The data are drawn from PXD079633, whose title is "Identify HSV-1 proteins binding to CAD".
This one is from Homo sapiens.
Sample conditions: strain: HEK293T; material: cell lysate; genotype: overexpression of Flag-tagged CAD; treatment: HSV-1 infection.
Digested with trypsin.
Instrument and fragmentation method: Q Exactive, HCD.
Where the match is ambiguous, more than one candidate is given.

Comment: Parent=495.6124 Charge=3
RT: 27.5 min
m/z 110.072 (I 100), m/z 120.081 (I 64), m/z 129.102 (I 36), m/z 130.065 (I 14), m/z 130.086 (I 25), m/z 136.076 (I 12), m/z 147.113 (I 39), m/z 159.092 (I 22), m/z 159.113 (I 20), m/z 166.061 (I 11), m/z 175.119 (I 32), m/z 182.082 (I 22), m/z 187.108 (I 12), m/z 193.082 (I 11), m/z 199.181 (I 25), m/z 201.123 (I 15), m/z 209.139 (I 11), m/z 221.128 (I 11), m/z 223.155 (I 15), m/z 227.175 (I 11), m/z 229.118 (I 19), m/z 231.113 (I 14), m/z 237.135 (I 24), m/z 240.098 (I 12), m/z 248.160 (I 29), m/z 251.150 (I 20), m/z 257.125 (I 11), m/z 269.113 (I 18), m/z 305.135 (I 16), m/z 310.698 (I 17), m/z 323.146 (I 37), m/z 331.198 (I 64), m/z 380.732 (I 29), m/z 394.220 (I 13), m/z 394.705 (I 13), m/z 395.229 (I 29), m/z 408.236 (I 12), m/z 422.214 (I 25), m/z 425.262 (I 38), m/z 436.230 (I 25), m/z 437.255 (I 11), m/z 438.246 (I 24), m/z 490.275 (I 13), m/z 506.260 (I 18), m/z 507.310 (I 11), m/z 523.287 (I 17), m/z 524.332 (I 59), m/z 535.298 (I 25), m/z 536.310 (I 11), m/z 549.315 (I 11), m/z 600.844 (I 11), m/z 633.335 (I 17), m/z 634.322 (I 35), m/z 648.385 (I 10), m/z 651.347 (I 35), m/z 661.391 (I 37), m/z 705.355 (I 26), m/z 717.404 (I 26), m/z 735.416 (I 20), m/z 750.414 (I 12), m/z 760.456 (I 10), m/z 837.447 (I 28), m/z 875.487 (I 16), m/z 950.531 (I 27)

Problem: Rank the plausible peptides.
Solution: VGQHILSVQQFTK (very strong, 99%)

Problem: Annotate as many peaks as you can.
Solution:
110.072	Imm-H
120.081	Imm-F
129.102	a2
130.086	y1-NH3
147.113	y1
159.113	SV-CO internal
187.108	SV internal
199.181	IL-CO internal
201.123	LS internal
223.155	HI-CO internal
227.175	IL internal
248.160	y2
251.150	HI internal
257.125	QQ internal
323.146	GQH internal
394.220	a4
395.229	y3
422.214	b4
436.230	GQHI internal
506.260	y4-NH3
523.287	y4
535.298	b5
600.844	y10++
633.335	y5-H2O
634.322	y5-NH3
648.385	b6
651.347	y5
717.404	b7-H2O
735.416	b7
750.414	y6
837.447	y7
950.531	y8

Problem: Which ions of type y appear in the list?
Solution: y1, y2, y3, y4, y5, y6, y7, y8 and y10.

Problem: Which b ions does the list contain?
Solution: b4, b5, b6 and b7.

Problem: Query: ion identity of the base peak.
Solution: The m/z 110.072 peak is Imm-H, meaning the immonium ion of histidine.

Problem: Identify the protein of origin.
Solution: Multifunctional protein CAD (CAD, P27708), residues 1922 to 1934.